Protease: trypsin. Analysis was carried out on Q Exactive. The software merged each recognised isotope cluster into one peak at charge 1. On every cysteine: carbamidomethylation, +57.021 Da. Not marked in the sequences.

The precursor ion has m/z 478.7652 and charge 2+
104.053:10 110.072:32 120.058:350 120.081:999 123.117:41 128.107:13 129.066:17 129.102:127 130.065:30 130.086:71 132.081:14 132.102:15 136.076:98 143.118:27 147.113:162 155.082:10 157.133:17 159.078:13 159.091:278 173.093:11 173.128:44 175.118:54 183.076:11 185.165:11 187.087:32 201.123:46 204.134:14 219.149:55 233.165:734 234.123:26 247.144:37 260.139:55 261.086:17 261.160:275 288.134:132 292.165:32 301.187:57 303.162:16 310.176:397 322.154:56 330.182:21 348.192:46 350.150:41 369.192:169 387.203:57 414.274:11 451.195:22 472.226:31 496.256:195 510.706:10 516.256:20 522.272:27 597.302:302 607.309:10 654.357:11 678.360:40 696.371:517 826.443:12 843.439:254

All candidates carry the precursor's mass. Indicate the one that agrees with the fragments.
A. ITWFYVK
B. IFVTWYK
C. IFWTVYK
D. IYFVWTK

B (IFVTWYK). The counts of b and y ions that match are 2 for A, 7 for B, 5 for C and 2 for D.

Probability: 99%
Peaks accounted for: 120.081 (F immonium), 233.165 (a2), 696.371 (y5), 310.176 (y2), 597.302 (y4), 159.091 (W immonium), 261.160 (b2), 843.439 (y6), 496.256 (y3), 369.192 (int. VTW-H2O), 147.113 (y1), 288.134 (int. TW), 129.102 (y1-H2O), 136.076 (Y immonium), 130.086 (y1-NH3), 387.203 (int. VTW), 322.154 (int. WY-CO), 219.149 (int. FV-CO), 260.139 (int. TW-CO), 348.192 (int. FVT), 201.123 (int. VT), 173.128 (int. VT-CO), 350.150 (int. WY), 678.360 (y5-H2O), 247.144 (int. FV), 292.165 (y2-H2O), 451.195 (int. TWY), 330.182 (int. FVT-H2O)